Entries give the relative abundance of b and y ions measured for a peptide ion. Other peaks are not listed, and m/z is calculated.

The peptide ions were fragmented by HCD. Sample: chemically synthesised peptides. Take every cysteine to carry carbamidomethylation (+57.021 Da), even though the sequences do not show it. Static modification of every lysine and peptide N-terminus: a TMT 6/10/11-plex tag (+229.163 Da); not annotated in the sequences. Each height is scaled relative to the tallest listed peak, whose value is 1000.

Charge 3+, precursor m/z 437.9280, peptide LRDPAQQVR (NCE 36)
175.119	190 (y1)
250.181	20 (b2^2)
274.187	20 (y2)
307.695	1000 (b3^2)
356.221	10 (b4^2)
391.740	30 (b5^2)
402.246	40 (y3)
455.769	40 (b6^2)
519.798	30 (b7^2)
530.305	80 (y4)
601.342	50 (y5)
614.382	50 (b3)
698.394	660 (y6)
910.531	20 (b6)

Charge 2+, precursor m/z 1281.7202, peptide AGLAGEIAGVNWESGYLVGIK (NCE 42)
301.207	370 (b1)
358.229	550 (b2)
376.276	680 (y1)
471.313	530 (b3)
489.360	140 (y2)
542.350	320 (b4)
546.381	550 (y3)
599.371	250 (b5)
645.450	200 (y4)
728.414	1000 (b6)
758.534	100 (y5)
841.498	300 (b7)
912.535	230 (b8)
921.597	50 (y6)
969.557	270 (b9)
1065.651	30 (y8)
1068.625	90 (b10)
1182.668	140 (b11)

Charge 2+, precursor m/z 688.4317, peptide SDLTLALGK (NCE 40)
317.202	160 (b1)
376.276	210 (y1)
432.229	1000 (b2)
433.297	530 (y2)
545.313	250 (b3)
546.381	290 (y3)
617.418	310 (y4)
646.361	390 (b4)
730.502	140 (y5)
759.445	270 (b5)
830.482	320 (b6)
943.566	90 (b7)
944.634	90 (y7)
1000.588	20 (b8)
1059.661	20 (y8)

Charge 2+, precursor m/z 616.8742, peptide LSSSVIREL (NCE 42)
132.102	110 (y1)
261.145	30 (y2)
343.254	390 (b1)
417.246	140 (y3)
430.286	160 (b2)
486.806	350 (b7^2)
517.318	170 (b3)
530.330	90 (y4)
551.327	130 (b8^2)
604.350	1000 (b4)
629.398	50 (y5)
703.419	930 (b5)
716.430	70 (y6)
803.462	110 (y7)
816.503	220 (b6)
890.494	420 (y8)

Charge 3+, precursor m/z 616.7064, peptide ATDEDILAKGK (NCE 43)
301.207	310 (b1)
376.276	170 (y1)
395.781	50 (y3^2)
402.255	90 (b2)
431.300	130 (y4^2)
433.297	520 (y2)
487.842	130 (y5^2)
517.282	490 (b3)
544.384	260 (y6^2)
601.897	40 (y7^2)
646.325	130 (b4)
666.419	70 (y8^2)
723.932	30 (y9^2)
736.922	20 (b10^2)
761.352	1000 (b5)
774.456	50 (y10^2)
790.555	70 (y3)
861.592	100 (y4)
874.436	250 (b6)
974.676	70 (y5)
987.520	130 (b7)
1058.557	80 (b8)